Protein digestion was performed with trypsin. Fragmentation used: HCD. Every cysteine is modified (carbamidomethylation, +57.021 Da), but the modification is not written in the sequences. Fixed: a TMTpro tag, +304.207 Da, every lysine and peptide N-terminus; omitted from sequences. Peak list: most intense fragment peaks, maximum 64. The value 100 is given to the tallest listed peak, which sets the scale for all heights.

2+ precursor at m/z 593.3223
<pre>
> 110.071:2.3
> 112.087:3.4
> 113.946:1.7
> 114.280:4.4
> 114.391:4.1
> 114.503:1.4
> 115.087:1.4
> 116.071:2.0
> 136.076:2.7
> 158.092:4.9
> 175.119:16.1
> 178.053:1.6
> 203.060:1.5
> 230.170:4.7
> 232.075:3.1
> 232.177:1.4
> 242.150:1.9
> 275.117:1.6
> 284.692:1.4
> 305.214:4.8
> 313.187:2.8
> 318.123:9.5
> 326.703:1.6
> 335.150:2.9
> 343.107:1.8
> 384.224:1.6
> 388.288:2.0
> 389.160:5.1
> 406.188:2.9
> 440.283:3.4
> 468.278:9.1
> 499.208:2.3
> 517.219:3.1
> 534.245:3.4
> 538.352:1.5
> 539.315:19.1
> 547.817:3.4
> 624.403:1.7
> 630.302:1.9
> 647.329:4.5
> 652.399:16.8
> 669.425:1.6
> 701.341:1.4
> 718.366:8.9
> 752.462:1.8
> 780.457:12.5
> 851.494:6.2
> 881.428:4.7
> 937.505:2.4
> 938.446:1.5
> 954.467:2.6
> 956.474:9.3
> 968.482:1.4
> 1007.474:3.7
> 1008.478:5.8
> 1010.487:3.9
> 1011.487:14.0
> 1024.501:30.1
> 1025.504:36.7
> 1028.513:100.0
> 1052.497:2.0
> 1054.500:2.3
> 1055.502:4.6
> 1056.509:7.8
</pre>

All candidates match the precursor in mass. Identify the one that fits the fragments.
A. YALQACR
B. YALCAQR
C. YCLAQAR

A fits best. The matched b and y ions number 11 for A, 7 for B and 3 for C.

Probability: 0.99
Assigned peaks:
y1: 175.119
y2: 335.150
y3: 406.188
y4: 534.245
y5: 647.329
y6: 718.366
b1: 468.278
b2: 539.315
b3: 652.399
b4: 780.457
b5: 851.494
y1-17: 158.092
y2-17: 318.123
y3-17: 389.160
y4-17: 517.219
y5-17: 630.302
y6-17: 701.341
a1: 440.283
a3: 624.403
a4: 752.462
ALQ internal: 313.187
ALQA internal: 384.224
R-17 immonium: 112.087
Y immonium: 136.076
intact tag: 305.214